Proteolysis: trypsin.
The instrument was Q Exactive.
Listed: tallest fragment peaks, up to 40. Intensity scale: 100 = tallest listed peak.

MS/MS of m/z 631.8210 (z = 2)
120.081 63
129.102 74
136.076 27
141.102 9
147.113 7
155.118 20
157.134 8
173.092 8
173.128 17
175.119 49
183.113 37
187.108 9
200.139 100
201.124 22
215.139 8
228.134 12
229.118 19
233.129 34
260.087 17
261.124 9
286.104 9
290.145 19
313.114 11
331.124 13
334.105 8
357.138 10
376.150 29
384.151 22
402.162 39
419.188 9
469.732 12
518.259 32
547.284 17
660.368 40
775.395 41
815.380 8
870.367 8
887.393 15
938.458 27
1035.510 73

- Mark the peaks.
  y1 +R 175.119, y2 +D 290.145, y3 +E 419.188, y4 +K 547.284, y5 +L 660.368, y6 +D 775.395, y7 +Y 938.458, y7 2+ 469.732, y8 +P 1035.510, y8 2+ 518.259, b2 +NL 228.134, y3-NH3 402.162, a2 200.139, int(DL-CO) 201.124, int(DL) 229.118, int(PY-CO) 233.129, int(PY) 261.124, int(PYD) 376.150, imm(Y) 136.076

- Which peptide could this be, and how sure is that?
  NLPYDLKEDR 0.99

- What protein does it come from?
  RRM domain-containing protein (AA0117_g2295, A0A4Q4NUE8, Alternaria alternata), residues 251 to 260 (other genes whose proteins hold it: 1).

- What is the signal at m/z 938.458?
  The ion y7 gives the peak at m/z 938.458; it corresponds to the last 7 residues (YDLKEDR), charge 1+.